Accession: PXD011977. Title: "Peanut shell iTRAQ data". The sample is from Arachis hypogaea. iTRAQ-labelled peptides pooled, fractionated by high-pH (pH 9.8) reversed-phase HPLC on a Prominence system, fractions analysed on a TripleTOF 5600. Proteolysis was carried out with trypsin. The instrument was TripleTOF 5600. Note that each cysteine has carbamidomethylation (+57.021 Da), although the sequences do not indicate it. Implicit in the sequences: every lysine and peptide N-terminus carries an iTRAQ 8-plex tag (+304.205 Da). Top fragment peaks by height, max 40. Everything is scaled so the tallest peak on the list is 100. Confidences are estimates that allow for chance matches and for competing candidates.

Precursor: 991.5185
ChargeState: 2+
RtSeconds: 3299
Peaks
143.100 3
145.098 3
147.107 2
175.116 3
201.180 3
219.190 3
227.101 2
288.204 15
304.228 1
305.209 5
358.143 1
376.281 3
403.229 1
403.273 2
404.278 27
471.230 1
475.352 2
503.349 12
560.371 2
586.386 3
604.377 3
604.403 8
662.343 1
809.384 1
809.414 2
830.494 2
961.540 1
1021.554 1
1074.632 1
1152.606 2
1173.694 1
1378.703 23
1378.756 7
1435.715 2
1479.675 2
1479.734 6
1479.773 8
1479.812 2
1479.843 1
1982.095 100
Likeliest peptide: VVTPEMLVFMQDLR, 0.99
Formula: C82[13C]7H148N21[15N]O24S2
Monoisotopic mass: 1981.0683 Da
Precursor mass error: -23.1 ppm
Backbone bonds with an ion: 10 of 13
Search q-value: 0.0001
Source protein: Phosphomannomutase (Ahy_B03g066808, A0A445A504)
Residues: 24-37
Ions assigned:
m/z 175.116: y1
m/z 288.204: y2
m/z 403.229: y3
m/z 809.384: y6
m/z 1021.554: y8
m/z 1152.606: y9
m/z 1378.703: y11
m/z 1479.734: y12
m/z 404.278: b1
m/z 503.349: b2
m/z 604.403: b3
m/z 830.494: b5
m/z 961.540: b6
m/z 1074.632: b7
m/z 1173.694: b8
m/z 586.386: b3-H2O
m/z 376.281: a1
m/z 475.352: a2
m/z 227.101: int PE
m/z 358.143: int PEM
m/z 471.230: int PEML